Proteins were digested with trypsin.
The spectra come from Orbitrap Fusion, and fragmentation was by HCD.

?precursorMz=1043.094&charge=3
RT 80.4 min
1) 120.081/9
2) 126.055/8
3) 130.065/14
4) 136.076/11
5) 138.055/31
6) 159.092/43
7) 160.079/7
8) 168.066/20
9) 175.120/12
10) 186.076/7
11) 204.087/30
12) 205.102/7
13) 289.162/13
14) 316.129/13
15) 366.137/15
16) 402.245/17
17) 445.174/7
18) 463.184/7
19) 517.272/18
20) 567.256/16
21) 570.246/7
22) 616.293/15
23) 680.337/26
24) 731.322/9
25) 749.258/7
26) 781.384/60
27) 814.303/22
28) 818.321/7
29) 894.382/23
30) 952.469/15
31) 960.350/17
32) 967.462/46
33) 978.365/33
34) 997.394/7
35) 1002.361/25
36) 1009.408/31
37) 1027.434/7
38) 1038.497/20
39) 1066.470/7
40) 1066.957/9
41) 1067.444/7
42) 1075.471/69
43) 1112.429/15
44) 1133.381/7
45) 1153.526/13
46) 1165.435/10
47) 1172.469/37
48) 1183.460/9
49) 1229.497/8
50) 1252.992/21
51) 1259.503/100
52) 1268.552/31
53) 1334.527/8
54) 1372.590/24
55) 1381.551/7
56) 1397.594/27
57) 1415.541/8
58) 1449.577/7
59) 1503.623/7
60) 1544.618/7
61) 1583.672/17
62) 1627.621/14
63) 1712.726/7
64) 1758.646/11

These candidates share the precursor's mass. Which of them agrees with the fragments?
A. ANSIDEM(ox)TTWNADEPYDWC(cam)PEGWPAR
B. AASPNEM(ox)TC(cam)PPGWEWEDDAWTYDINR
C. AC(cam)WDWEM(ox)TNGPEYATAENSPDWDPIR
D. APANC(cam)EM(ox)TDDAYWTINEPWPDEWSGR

Candidate B: AASPNEM(ox)TC(cam)PPGWEWEDDAWTYDINR. Matched fragment ions of the b and y series: 1 for A, 20 for B, 1 for C and 2 for D.

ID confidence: 0.99
Assigned peaks: 136.08 -> immonium Y | 159.09 -> immonium W | 175.12 -> y1 | 289.16 -> y2 | 316.13 -> int(WE) | 402.25 -> y3 | 445.17 -> int(EWE) | 517.27 -> y4 | 567.26 -> int(PPGWE) | 570.25 -> b6 | 680.34 -> y5 | 749.26 -> int(PNEM(ox)TC(cam)) | 781.38 -> y6 | 960.35 -> b9-H2O | 967.46 -> y7 | 978.37 -> b9 | 1038.50 -> y8 | 1066.47 -> y17-H2O++ | 1066.96 -> y17-NH3++ | 1075.47 -> y17++ | 1153.53 -> y9 | 1172.47 -> b11 | 1229.50 -> b12 | 1268.55 -> y10 | 1397.59 -> y11 | 1449.58 -> y23++ | 1544.62 -> b14 | 1583.67 -> y12 | 1712.73 -> y13